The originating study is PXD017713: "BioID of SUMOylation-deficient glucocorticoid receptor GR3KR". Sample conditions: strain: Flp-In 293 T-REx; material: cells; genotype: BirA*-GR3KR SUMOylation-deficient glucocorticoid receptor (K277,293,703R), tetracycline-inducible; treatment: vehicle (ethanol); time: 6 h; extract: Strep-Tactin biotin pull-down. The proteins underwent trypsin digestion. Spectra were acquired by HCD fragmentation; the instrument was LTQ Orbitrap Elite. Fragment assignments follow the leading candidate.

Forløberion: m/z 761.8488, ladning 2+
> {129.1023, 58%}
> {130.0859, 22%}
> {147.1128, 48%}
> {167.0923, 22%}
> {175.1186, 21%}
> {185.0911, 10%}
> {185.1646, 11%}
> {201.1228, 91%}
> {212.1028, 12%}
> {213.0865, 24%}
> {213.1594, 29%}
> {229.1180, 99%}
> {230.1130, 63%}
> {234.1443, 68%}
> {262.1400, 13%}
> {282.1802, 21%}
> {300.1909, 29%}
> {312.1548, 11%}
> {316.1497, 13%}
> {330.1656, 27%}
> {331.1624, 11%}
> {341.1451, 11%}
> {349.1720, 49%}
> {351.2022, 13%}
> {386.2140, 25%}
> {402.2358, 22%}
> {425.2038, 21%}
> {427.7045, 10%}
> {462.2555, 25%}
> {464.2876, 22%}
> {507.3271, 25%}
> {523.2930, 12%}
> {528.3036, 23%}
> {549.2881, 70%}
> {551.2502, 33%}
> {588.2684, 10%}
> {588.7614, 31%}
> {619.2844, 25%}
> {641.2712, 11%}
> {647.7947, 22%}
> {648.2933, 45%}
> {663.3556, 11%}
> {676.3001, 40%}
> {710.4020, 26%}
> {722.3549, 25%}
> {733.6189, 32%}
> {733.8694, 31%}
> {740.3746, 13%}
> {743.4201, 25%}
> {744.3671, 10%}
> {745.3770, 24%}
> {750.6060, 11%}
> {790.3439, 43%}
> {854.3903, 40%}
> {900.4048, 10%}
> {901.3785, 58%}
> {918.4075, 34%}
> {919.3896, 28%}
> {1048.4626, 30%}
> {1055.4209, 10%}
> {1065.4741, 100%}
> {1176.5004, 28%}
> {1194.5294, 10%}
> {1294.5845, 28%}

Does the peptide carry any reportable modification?
Modified: yes (carbamidomethylation on H9).

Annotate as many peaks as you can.
147.1128 y1 +K, 262.1400 y2 +D, 425.2038 y3 +Y, 619.2844 y4 +H(cam), 676.3001 y5 +G, 790.3439 y6 +N, 918.4075 y7 +Q, 1065.4741 y8 +F, 1294.5845 y10 +TQ, 647.7947 y10++, 229.1180 b2 +VE, 330.1656 b3 +T, 129.1023 y1-H2O, 130.0859 y1-NH3, 900.4048 y7-H2O, 901.3785 y7-NH3, 1176.5004 y9-NH3, 588.7614 y9-NH3++, 312.1548 b3-H2O, 588.2684 b5-NH3, 201.1228 a2, 212.1028 TQ-H2O internal, 230.1130 TQ internal

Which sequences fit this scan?
VETQFQNGH(cam)YDK (strong)

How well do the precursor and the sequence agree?
With a calculated m/z of 761.8497, the error comes to -1.2 ppm.

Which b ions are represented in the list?
b2 and b3.